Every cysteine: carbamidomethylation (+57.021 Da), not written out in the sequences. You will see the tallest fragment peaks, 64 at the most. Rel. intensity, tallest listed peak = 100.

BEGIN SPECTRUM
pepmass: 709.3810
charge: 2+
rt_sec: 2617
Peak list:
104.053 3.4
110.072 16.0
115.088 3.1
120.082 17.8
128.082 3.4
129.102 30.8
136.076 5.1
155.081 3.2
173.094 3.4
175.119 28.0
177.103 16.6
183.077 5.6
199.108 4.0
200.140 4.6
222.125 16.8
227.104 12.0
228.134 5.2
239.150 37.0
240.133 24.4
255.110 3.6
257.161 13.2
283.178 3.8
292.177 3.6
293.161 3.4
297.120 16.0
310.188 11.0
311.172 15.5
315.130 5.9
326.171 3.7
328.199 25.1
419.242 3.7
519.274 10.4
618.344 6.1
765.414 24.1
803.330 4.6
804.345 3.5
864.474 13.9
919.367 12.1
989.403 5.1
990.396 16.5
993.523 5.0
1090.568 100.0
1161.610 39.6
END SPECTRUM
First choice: QKAPEVFVAMAAR (fairly high)
PTMs: none
Elemental formula: C63H104N18O17S
Theoretical neutral mass: 1416.7548 Da
Precursor mass error: -5.2 ppm
Bonds covered: 8 of 12
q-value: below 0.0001
Measured neutral mass: 1416.747 Da
Stretches of unproven order: Q1-K2, A9-A12
Ions assigned: 1090.57 is y10 | 1161.61 is y11 | 239.15 is b2-H2O | 175.12 is y1 | 328.20 is b3 | 240.13 is b2-NH3 | 765.41 is y7 | 120.08 is F immonium | 311.17 is b3-NH3 | 864.47 is y8 | 257.16 is b2 | 227.10 is int PE | 310.19 is b3-H2O | 519.27 is y5 | 618.34 is y6 | 993.52 is y9 | 200.14 is int KA | 199.11 is int PE-CO | 326.17 is int PEV | 104.05 is M immonium

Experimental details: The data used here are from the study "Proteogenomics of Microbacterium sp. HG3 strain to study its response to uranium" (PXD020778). organism=Microbacterium sp. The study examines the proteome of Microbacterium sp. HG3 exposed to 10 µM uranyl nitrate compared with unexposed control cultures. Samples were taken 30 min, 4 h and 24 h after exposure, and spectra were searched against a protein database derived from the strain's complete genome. Conditions of this sample: strain: HG3. Cleaved with trypsin. These spectra were measured on Q Exactive HF.